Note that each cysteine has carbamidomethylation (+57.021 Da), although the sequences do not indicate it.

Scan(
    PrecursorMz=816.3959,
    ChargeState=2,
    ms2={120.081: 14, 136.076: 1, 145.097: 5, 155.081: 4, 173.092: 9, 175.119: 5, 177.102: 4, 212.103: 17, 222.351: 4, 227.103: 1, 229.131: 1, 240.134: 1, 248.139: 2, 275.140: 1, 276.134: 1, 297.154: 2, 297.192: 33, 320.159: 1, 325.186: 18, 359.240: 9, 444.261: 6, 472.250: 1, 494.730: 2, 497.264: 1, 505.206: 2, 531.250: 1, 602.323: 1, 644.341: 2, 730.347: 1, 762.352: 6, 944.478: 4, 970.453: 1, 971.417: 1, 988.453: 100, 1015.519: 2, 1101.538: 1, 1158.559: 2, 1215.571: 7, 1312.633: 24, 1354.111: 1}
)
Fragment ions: y1+ +R at 175.119, y3+ +AL at 359.240, y6+ +GAD at 602.323, y7+ +C at 762.352, y9+ +PE at 988.453, y9++ at 494.730, y10+ +I at 1101.538, y11+ +G at 1158.559, y12+ +G at 1215.571, y13+ +P at 1312.633, y14++ +F at 730.347, b2+ +TA at 173.092, b3+ +F at 320.159, b6+ +PGG at 531.250, b7+ +I at 644.341, y9-NH3+ at 971.417, b2-H2O+ at 155.081, a2+ at 145.097, int(PGG) at 212.103, int(PE) at 227.103, int(PGGI) at 325.186, imm F at 120.081
Proposed peptides: {"TAFPGGIPECGADALR": "99%"}
Mods: only the fixed ones; Measured neutral mass: 1630.777 Da; Order not fixed by the main ion series: T1-A2, P8-E9, G11-D13, A14-L15

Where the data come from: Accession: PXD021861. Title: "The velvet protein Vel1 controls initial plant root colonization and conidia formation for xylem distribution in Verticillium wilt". The sample is from Verticillium dahliae JR2. Recorded for this sample: strain: JR2; material: mycelium; medium: potato dextrose medium; time: 72 h growth; extract: GFP-Trap affinity pull-down. Proteolysis was carried out with trypsin. Spectra were acquired on Q Exactive HF. The software merged each recognised isotope cluster into one peak at charge 1.